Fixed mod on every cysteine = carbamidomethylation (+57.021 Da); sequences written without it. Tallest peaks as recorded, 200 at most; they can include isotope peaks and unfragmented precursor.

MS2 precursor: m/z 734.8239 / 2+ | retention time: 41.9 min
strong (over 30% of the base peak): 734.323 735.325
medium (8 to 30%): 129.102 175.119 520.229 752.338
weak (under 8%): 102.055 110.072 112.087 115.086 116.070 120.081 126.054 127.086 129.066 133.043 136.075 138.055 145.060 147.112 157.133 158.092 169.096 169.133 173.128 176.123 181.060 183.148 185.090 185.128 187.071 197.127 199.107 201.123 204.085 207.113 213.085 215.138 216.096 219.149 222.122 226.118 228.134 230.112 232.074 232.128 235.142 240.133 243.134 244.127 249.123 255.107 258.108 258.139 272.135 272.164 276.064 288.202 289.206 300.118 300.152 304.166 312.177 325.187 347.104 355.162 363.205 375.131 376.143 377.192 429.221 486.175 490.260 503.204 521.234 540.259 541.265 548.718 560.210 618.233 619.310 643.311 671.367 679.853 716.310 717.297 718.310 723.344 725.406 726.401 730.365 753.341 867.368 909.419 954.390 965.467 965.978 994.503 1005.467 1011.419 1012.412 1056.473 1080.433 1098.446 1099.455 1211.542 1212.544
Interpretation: AGELSGSDPDYAMR
Certainty: firm
Modifications: none
Chemical formula: C60H93N17O24S
Error: +2.2 ppm
Backbone bonds with an ion: 10 of 13
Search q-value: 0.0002
Neutral mass: 1467.633 Da
Residues the ladder does not order: A1-G2, P9-D10, A12-M13
Assignments: 175.12 -> y1, 377.19 -> y3, 540.26 -> y4, 752.34 -> y6, 867.37 -> y7, 954.39 -> y8, 1011.42 -> y9, 1098.45 -> y10, 1211.54 -> y11, 129.07 -> b2, 258.11 -> b3, 717.30 -> b8, 158.09 -> y1-17, 1080.43 -> y10-18, 230.11 -> a3, 145.06 -> internal SG, 173.13 -> internal LS-28, 185.09 -> internal DP-28, 187.07 -> internal GE, 201.12 -> internal LS, 213.09 -> internal DP, 215.14 -> internal EL-28, 243.13 -> internal EL, 300.12 -> internal SDP, 300.15 -> internal GEL, 102.06 -> Imm-E, 112.09 -> Imm-R-17, 136.08 -> Imm-Y, 176.12 -> y1 M+1, 541.27 -> y4 M+1, 753.34 -> y6 M+1, 1099.46 -> y10 M+1, 1212.54 -> y11 M+1

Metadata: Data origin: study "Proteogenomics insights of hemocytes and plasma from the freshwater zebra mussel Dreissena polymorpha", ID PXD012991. The sample analysed here came from Dreissena polymorpha. Proteins run briefly into SDS-PAGE, excised as a single band, trypsin digested; peptides analysed by LC-MS/MS on a Q Exactive HF. The proteins had been digested by trypsin.